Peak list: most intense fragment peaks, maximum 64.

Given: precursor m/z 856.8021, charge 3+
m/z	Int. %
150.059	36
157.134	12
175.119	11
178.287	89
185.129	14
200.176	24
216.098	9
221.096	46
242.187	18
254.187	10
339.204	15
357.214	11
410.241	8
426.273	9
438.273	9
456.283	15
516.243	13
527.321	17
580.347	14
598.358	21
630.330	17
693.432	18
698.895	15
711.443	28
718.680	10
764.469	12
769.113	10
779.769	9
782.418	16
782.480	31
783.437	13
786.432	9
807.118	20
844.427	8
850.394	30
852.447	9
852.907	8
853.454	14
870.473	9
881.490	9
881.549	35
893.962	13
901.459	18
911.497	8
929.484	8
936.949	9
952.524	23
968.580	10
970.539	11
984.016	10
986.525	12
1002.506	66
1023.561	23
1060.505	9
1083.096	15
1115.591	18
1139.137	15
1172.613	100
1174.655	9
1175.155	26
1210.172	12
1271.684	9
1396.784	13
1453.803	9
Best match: LATAVAALAVSQSNVGITDRPQLAAM - 99%
PTMs: none | Elemental formula: C110H190N32O36S | Monoisotopic mass: 2567.3741 Da | Precursor error: +4.0 ppm | Intensity explained: 58% | Bonds covered: 19 of 25 | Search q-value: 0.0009 | Protein match: 1-phosphofructokinase (fruK, P0AEX1) | Residues: 277-302 | Observed mass: 2567.384 Da | Peptide ends: one end was not made by the enzyme | Residues whose order the peaks leave open: L1-A2, T3-A4, Q12-N14, P21-L23
What each peak is: 1172.61 (y11), 1002.51 (y9), 221.10 (y2), 150.06 (y1), 881.55 (b10), 782.48 (b9), 711.44 (b8), 598.36 (b7), 693.43 (b8-H2O), 901.46 (y8), 1115.59 (y10), 527.32 (b6), 630.33 (y6), 1139.14 (b23++), 339.20 (b4-H2O), 456.28 (b5), 185.13 (b2), 580.35 (b7-H2O), 893.96 (y17++), 1396.78 (b15), 157.13 (a2), 1210.17 (b25++), 764.47 (b9-H2O), 357.21 (b4), 968.58 (b11), 438.27 (b5-H2O), 786.43 (y7), 216.10 (internal-SQ), 1453.80 (b16), 1271.68 (y12), 1174.66 (b24++), 844.43 (y16++), 929.48 (y18++), 410.24 (internal-PQLA)

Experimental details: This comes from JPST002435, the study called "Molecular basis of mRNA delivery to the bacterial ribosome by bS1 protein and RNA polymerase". Sample source (organism): Escherichia coli. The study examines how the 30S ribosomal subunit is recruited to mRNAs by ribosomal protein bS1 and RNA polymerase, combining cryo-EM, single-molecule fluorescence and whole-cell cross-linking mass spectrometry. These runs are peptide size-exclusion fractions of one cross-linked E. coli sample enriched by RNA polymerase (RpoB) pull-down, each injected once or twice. Experimental condition: fraction: peptide SEC fraction 6. Digest: trypsin. Precursors were fragmented using HCD; instrument: Orbitrap Fusion Lumos.